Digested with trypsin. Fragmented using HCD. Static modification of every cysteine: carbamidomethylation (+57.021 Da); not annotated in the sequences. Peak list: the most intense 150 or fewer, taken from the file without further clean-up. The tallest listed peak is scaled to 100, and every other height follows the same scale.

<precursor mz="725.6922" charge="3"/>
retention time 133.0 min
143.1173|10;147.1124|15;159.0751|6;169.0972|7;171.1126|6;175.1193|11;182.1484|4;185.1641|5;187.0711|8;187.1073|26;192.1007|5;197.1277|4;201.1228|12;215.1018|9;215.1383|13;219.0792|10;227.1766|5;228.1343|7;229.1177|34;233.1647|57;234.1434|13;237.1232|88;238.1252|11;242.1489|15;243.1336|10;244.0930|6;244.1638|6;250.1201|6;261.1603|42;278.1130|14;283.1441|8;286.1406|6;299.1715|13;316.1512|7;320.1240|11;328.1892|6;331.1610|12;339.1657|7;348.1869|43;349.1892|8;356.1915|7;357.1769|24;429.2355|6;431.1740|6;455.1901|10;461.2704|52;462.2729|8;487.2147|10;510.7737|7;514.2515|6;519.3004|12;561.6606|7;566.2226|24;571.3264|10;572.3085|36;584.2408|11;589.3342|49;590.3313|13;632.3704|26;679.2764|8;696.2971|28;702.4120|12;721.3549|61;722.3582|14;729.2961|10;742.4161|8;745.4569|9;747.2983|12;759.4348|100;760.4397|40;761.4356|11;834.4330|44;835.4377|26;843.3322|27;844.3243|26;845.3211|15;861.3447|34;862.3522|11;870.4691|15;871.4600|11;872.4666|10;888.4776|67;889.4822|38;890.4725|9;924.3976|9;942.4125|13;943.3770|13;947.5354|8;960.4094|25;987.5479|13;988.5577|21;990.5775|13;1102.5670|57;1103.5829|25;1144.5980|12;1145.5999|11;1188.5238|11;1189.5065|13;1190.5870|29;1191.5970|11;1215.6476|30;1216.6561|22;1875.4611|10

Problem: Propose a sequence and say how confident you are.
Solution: TYN[+0.9840]GFYNVLDVEGIQLNSK
Certainty: fairly confident, 90%

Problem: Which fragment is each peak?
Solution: 143.1173 internal GI-28 | 147.1124 y1 | 159.0751 internal EG-28 | 171.1126 internal GI | 187.0711 internal EG | 187.1073 internal DV-28 | 201.1228 internal LD-28 | 215.1018 internal DV | 228.1343 internal LN | 229.1177 internal LD | 234.1434 y2 | 237.1232 a2 | 238.1252 a2+i | 242.1489 internal IQ | 250.1201 internal YN-28 | 278.1130 internal YN | 286.1406 internal VEG | 299.1715 internal GIQ | 320.1240 internal N[+0.9840]GF | 328.1892 internal VLD | 331.1610 y3-17 | 348.1869 y3 | 349.1892 y3+i | 356.1915 internal QLN | 461.2704 y4 | 462.2729 y4+i | 566.2226 b5-18 | 571.3264 y5-18 | 572.3085 y5-17 | 584.2408 b5 | 589.3342 y5 | 702.4120 y6 | 729.2961 b6-18 | 742.4161 y7-17 | 747.2983 b6 | 759.4348 y7 | 760.4397 y7+i | 843.3322 b7-18 | 844.3243 b7-17 | 845.3211 b7-17+i | 861.3447 b7 | 862.3522 b7+i | 870.4691 y8-18 | 871.4600 y8-17 | 872.4666 y8-17+i | 888.4776 y8 | 889.4822 y8+i | 943.3770 b8-17 | 960.4094 b8 | 987.5479 y9 | 1102.5670 y10 | 1188.5238 b10 | 1215.6476 y11 | 1216.6561 y11+i